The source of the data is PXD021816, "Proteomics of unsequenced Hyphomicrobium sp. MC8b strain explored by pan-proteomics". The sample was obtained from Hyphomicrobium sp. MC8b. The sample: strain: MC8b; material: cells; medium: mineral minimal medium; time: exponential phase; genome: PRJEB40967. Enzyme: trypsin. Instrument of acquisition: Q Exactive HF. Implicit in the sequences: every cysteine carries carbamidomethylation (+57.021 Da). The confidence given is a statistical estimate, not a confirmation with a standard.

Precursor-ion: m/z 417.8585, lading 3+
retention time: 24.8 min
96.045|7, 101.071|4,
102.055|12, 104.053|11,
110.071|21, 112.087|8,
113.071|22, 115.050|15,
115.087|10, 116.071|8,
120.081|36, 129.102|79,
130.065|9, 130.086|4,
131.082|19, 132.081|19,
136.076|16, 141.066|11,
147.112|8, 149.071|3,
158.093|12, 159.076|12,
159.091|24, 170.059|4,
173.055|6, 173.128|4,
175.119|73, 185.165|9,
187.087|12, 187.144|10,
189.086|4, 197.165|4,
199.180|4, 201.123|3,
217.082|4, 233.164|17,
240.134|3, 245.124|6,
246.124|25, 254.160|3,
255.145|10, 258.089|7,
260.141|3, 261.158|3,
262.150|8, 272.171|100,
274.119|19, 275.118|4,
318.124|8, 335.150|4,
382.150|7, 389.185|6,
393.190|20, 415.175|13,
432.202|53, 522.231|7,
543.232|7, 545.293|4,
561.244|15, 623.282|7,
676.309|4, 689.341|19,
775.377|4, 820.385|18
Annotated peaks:
175.12,y1
335.15,y2
432.20,y3
561.24,y4
689.34,y5
820.39,y6
159.08,b2
158.09,y1-NH3
318.12,y2-NH3
415.18,y3-NH3
543.23,y4-H2O
141.07,b2-H2O
131.08,a2
389.19,int MKE
102.06,Imm-E
104.05,Imm-M
112.09,Imm-R-NH3
159.09,Imm-W
Candidate: GTSWMKEPCR
Confidence: 99%
Modified residues: only the fixed ones
Calculated monoisotopic mass: 1250.5536 Da
Matched intensity: 36%
Cleavages seen: 7 of 9
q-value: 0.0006
Stretches of unproven order: G1-T2, S3-W4